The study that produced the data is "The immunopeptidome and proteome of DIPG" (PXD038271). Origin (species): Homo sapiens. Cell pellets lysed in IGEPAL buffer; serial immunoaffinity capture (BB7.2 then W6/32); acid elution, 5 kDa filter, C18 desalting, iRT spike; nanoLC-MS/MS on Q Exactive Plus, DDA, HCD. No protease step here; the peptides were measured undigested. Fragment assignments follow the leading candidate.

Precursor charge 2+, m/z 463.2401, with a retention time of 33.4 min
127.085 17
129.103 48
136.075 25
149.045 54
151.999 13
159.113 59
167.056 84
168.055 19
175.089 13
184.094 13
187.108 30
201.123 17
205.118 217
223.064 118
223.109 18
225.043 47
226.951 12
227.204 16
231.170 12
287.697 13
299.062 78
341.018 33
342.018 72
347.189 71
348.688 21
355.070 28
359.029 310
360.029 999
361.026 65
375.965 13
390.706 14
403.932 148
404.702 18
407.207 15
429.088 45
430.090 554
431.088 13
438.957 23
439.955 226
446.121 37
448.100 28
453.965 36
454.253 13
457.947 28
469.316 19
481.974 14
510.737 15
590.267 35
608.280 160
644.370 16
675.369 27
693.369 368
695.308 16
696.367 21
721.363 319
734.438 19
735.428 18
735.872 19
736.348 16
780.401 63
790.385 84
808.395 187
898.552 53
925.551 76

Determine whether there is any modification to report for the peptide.
No.

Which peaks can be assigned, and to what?
136.075: immonium Y
187.108: y(2)-H2O
205.118: y(2)
223.109: a(2)
404.702: b(8)(2+)
407.207: b(3)
590.267: b(6)-H2O
608.280: b(6)
693.369: a(7)
721.363: b(7)
780.401: a(8)
790.385: b(8)-H2O
808.395: b(8)

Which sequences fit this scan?
SYRGGSISV
How sure: 98%

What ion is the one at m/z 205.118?
m/z 205.118 is labelled y(2), which refers to the last 2 residues (SV), charge 1+.